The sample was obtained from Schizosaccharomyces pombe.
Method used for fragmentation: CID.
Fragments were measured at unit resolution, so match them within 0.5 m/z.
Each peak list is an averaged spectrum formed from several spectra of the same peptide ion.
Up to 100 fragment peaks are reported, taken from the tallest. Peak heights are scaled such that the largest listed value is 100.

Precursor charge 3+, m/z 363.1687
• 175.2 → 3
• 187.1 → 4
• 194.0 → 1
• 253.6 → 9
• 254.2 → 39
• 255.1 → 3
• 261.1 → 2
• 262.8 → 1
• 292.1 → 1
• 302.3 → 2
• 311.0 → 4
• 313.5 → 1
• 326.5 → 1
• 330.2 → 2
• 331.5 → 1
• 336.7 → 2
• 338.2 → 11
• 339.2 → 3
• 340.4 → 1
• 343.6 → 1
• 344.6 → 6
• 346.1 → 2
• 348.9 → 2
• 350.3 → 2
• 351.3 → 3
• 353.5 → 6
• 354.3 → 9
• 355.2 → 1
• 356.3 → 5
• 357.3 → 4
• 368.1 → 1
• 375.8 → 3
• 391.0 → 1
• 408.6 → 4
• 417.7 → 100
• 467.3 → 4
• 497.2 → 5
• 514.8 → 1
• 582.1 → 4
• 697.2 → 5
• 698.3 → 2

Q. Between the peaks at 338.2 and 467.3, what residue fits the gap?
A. The difference is 129.1, which corresponds to glutamate (E), residue mass 129.0.

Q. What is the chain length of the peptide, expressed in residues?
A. Its length is 8 residues.

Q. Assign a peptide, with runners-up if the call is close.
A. {"RPHDDEYR": "high"}

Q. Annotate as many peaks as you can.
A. 175.2 [y1] | 338.2 [y2] | 467.3 [y3] | 697.2 [y5] | 417.7 [y6^2] | 254.2 [b2] | 253.6 [b4^2] | 375.8 [b6^2] | 698.3 [y5 13C]

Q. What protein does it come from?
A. Pre-mRNA-splicing factor srp2 (srp2, P78814), residues 252 to 259.

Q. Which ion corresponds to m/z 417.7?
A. The identity of the m/z 417.7 peak is y6^2: the last 6 residues (HDDEYR), charge 2+.

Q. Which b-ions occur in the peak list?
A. b2, b4 and b6.